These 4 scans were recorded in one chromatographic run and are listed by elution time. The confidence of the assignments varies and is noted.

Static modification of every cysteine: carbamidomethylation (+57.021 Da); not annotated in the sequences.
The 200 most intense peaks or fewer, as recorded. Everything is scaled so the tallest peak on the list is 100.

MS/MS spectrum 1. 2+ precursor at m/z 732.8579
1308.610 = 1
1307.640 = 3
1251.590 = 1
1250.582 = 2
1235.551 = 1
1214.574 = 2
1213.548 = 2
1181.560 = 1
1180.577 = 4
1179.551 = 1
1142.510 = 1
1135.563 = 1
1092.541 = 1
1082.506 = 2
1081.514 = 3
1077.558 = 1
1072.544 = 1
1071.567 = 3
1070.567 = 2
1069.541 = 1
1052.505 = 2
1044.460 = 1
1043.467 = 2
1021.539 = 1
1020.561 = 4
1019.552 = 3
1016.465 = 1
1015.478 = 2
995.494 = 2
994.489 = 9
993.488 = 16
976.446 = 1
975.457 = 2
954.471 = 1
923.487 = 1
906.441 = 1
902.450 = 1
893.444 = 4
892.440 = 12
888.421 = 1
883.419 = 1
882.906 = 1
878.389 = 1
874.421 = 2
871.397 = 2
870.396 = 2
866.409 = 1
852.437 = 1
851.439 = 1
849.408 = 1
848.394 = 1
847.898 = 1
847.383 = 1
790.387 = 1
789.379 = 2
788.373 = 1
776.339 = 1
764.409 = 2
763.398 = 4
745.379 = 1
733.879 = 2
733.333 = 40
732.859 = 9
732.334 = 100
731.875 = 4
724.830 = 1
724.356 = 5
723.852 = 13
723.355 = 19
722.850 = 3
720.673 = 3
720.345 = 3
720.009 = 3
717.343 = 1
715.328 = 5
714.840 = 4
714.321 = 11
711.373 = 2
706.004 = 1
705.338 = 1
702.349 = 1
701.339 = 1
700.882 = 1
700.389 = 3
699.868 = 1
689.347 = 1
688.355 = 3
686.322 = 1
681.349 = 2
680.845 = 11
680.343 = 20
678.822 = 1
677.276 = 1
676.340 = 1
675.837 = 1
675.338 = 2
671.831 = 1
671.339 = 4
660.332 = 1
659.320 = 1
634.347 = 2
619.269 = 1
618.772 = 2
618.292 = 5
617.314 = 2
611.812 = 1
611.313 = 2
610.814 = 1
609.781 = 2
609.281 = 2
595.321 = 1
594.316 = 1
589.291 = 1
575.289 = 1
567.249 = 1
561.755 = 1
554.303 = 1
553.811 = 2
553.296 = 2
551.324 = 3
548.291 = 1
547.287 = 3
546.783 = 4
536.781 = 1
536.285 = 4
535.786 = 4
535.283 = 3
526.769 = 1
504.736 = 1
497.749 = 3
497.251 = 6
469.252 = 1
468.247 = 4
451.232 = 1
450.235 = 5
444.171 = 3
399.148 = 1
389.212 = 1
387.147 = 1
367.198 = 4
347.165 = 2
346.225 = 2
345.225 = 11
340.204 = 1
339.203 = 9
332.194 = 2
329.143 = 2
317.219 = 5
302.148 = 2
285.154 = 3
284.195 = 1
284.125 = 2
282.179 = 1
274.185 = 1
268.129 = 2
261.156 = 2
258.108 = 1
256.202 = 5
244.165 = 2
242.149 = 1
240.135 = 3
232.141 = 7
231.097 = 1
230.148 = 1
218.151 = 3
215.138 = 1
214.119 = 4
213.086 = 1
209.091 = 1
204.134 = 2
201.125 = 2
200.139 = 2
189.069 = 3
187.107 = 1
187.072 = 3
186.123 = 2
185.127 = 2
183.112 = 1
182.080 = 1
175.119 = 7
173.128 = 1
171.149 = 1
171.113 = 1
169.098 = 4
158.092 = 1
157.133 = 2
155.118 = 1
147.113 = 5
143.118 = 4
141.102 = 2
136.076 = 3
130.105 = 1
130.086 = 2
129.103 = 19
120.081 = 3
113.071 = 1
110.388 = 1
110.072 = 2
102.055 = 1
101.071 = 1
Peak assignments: no ion series assigned
Match: unidentified

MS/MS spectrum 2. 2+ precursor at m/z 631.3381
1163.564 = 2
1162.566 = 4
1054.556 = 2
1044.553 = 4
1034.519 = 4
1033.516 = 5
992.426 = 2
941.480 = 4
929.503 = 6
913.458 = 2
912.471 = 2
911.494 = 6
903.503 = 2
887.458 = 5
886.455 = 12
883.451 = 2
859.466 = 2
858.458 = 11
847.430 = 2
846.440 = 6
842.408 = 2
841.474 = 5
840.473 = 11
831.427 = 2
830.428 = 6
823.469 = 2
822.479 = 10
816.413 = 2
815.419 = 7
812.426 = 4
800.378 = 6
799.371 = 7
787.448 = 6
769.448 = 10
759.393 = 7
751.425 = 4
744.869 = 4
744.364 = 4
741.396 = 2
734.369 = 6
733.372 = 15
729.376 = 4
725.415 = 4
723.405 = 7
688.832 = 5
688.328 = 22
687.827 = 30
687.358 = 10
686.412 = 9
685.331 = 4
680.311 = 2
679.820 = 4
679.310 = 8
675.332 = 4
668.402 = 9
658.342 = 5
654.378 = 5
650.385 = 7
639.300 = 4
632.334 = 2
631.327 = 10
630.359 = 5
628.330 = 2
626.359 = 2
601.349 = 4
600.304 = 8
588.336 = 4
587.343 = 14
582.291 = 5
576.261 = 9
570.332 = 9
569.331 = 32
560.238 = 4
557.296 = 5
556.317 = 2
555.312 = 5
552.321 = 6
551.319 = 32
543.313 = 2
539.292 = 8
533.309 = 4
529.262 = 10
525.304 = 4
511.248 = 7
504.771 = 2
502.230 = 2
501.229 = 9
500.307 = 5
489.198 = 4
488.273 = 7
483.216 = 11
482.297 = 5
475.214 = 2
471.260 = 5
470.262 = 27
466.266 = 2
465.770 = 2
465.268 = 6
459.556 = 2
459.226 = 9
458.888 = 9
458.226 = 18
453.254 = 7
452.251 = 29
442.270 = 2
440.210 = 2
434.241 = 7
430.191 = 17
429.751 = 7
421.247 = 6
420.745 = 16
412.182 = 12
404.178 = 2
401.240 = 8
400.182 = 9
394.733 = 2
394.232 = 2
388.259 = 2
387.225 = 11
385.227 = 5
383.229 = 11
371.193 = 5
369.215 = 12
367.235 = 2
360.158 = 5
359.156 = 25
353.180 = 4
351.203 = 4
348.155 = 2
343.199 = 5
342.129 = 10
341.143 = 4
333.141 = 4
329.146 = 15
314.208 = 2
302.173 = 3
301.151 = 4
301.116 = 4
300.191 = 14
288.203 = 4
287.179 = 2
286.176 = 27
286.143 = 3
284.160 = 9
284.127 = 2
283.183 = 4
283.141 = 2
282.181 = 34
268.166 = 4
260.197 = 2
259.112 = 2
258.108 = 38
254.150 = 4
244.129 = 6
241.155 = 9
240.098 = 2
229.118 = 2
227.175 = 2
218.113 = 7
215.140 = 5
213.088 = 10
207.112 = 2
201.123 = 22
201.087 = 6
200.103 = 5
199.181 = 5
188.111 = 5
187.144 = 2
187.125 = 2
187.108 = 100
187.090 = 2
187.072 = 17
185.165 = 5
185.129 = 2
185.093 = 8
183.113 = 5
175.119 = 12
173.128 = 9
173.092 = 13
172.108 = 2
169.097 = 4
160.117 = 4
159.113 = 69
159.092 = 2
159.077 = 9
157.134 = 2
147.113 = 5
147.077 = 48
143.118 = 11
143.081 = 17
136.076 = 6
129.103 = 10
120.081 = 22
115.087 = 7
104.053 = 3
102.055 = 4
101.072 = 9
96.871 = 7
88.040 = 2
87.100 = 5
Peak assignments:
- 175.119: y1
- 185.129: b2
- 286.176: b3
- 387.225: b4
- 500.307: b5
- 587.343: b6
- 830.428: b8
- 744.364: y6-H2O
- 268.166: b3-H2O
- 369.215: b4-H2O
- 482.297: b5-H2O
- 569.331: b6-H2O
- 812.426: b8-H2O
- 157.134: a2
- 102.055: imm E
- 287.179: b3 isotope
- 570.332: b6-H2O isotope
- 831.427: b8 isotope
Match: IATTLSENEKR (confidence 35%)

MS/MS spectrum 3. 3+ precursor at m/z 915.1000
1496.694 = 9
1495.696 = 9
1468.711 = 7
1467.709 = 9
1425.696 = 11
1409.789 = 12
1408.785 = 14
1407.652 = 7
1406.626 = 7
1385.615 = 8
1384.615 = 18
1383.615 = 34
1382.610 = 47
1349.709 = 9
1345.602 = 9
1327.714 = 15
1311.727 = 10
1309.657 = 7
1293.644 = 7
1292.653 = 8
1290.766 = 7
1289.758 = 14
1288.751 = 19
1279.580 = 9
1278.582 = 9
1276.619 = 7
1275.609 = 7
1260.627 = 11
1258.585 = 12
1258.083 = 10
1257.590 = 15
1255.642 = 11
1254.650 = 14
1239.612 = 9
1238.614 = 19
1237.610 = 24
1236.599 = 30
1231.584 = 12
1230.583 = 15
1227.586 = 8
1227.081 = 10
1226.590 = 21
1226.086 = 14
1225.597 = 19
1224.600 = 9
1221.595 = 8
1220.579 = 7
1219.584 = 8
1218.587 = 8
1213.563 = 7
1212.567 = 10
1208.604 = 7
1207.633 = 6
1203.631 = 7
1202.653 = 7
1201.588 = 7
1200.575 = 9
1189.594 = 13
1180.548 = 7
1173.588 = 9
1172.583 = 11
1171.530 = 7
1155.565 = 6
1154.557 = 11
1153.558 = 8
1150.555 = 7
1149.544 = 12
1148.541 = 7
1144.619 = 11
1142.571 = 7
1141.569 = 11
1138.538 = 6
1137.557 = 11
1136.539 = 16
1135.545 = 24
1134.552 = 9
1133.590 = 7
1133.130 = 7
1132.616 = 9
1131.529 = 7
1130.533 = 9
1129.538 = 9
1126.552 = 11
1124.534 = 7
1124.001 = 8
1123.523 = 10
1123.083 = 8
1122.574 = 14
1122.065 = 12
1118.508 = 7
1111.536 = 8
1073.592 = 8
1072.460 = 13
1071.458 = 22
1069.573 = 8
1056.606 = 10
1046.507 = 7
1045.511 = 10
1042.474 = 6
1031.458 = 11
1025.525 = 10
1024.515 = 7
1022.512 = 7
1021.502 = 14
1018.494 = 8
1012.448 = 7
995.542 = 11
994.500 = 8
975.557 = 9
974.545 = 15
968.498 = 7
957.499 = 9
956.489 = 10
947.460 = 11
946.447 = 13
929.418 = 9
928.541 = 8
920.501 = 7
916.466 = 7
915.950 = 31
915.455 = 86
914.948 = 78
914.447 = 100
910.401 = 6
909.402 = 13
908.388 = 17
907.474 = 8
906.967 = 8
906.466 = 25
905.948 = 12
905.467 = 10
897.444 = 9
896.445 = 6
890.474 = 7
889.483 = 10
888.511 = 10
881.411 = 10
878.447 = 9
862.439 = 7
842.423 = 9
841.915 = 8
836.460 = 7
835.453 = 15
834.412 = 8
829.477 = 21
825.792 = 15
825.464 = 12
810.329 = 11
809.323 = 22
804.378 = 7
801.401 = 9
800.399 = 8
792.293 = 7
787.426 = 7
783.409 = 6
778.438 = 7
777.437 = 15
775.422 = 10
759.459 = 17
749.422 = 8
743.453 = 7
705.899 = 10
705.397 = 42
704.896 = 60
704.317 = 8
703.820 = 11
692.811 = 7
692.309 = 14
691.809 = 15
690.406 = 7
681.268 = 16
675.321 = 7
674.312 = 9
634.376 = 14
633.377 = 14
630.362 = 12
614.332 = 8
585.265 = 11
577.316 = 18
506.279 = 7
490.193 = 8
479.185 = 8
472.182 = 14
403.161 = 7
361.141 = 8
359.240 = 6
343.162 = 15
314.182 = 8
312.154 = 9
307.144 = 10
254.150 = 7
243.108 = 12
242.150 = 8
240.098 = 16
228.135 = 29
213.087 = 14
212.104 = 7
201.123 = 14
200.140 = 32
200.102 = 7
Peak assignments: no ion series assigned
Match: none found

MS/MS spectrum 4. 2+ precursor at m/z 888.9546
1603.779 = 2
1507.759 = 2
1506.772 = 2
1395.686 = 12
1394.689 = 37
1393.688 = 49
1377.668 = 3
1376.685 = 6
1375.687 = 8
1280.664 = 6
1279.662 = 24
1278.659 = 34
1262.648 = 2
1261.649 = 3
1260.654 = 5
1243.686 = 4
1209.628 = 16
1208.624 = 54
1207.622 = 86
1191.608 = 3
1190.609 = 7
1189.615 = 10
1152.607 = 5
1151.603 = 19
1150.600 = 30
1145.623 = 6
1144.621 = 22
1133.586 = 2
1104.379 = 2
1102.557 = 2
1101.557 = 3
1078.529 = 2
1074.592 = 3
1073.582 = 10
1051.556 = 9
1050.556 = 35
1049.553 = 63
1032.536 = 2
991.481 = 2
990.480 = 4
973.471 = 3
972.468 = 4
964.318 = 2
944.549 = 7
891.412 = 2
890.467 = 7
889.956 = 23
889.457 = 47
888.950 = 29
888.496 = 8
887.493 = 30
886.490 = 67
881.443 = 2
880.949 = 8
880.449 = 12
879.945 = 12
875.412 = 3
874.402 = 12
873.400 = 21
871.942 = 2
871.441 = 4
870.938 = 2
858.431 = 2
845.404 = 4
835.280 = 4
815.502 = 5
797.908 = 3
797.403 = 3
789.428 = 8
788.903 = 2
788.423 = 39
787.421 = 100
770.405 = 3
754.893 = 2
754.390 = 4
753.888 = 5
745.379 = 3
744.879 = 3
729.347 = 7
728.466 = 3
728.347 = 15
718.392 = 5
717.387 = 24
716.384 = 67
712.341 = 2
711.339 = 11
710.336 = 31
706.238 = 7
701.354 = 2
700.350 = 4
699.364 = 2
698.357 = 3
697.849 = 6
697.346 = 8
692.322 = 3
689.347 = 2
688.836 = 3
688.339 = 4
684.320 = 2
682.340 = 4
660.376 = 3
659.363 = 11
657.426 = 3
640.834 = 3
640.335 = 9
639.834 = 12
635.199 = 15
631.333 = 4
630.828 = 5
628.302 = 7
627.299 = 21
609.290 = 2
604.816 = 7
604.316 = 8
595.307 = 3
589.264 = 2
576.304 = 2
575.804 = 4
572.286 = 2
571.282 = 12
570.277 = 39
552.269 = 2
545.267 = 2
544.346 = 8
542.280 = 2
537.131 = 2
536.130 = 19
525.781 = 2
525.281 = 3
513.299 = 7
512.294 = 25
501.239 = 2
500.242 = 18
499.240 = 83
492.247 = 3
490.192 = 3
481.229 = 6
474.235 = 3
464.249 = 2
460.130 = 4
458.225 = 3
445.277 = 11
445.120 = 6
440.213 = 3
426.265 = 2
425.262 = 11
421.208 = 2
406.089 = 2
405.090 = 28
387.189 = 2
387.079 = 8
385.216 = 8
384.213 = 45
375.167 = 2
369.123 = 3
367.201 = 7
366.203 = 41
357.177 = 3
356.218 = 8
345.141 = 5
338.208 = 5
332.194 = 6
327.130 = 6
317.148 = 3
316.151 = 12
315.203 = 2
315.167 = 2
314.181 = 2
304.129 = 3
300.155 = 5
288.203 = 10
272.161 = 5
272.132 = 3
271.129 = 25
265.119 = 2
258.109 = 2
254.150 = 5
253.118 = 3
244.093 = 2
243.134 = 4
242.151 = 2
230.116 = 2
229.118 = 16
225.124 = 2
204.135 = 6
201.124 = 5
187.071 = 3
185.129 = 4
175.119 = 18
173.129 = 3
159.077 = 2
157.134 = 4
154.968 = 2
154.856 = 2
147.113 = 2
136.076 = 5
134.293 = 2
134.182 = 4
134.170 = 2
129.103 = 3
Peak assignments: no ion series assigned
Match: no confident match

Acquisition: Conditions of this sample: organism: Synechococcus; treatment: cyanophage infection. Digest: trypsin. MS/MS on Q Exactive, fragmentation by HCD.